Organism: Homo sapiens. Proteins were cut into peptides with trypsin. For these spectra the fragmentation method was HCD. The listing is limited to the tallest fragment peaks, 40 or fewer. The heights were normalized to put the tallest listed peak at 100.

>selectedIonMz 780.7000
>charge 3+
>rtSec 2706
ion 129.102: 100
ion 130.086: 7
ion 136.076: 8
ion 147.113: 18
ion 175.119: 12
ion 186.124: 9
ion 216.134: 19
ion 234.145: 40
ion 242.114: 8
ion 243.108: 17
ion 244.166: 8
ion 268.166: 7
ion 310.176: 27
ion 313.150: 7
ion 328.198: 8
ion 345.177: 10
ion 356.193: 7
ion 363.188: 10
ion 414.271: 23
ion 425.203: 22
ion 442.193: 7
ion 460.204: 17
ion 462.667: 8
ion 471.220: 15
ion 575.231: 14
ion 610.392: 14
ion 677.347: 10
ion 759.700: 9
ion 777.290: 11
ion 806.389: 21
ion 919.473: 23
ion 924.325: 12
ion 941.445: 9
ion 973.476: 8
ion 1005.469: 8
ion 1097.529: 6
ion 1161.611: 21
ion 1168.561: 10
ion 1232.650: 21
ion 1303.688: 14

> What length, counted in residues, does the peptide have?
22 amino acid residues.

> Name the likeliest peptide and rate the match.
DSKEDSDM(ox)LAAGGKIESNLESK (99%)

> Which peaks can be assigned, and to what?
  129.102 y1-H2O+
  130.086 y1-NH3+
  147.113 y1+
  186.124 internal-GK
  216.134 y2-H2O+
  234.145 y2+
  313.150 b3-H2O+
  345.177 y3-H2O+
  363.188 y3+
  442.193 b4-H2O+
  460.204 b4+
  462.667 b8++
  575.231 b5+
  677.347 y6+
  777.290 b7+
  806.389 y7+
  919.473 y8+
  924.325 b8+
  973.476 y19-CH4SO++
  1005.469 y19++
  1161.611 y11+
  1232.650 y12+
  1303.688 y13+

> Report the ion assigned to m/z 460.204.
m/z 460.204 is assigned as b4+, that is, the first 4 residues (DSKE), charge 1+.

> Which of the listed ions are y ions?
y1, y2, y3, y6, y7, y8, y11, y12, y13 and y19.

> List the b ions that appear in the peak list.
b4, b5, b7 and b8.

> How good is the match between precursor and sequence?
m/z (calc) = 780.7006; error = -0.7 ppm.